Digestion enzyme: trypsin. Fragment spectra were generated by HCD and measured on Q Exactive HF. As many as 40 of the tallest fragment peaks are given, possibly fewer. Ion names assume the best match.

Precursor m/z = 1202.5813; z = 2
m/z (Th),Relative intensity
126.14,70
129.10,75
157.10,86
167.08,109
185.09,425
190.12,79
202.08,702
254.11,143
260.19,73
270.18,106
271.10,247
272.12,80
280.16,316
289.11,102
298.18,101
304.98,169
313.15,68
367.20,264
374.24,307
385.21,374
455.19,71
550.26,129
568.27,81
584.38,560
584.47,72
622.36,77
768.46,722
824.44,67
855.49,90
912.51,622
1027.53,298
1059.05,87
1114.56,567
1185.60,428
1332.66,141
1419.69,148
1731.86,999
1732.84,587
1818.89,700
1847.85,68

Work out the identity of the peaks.
y2 260.19, y4 374.24, y6 584.38, y8 768.46, y9 855.49, y10 912.51, y11 1027.53, y12 1114.56, y13 1185.60, y14 1332.66, y15 1419.69, y18 1731.86, y19 1818.89, b2 202.08, b3 289.11, y1-H2O 129.10, b3-H2O 271.10, b5-H2O 455.19, b6-H2O 568.27, internal SP-CO 157.10, internal SP-H2O 167.08, internal SP 185.09, internal SSP-H2O 254.11, internal SSP 272.12, internal PSI-H2O 280.16, internal PSI 298.18, internal PNT 313.15, internal SPSI 385.21

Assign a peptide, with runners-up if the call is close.
NSSPSISPNTSFASDGSPSPLGGIK [99%]

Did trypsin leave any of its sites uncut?
Missed cleavages: none.

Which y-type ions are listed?
y2, y4, y6, y8, y9, y10, y11, y12, y13, y14, y15, y18 and y19.

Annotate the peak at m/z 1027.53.
The peak at m/z 1027.53 is y11: the last 11 residues (DGSPSPLGGIK), charge 1+.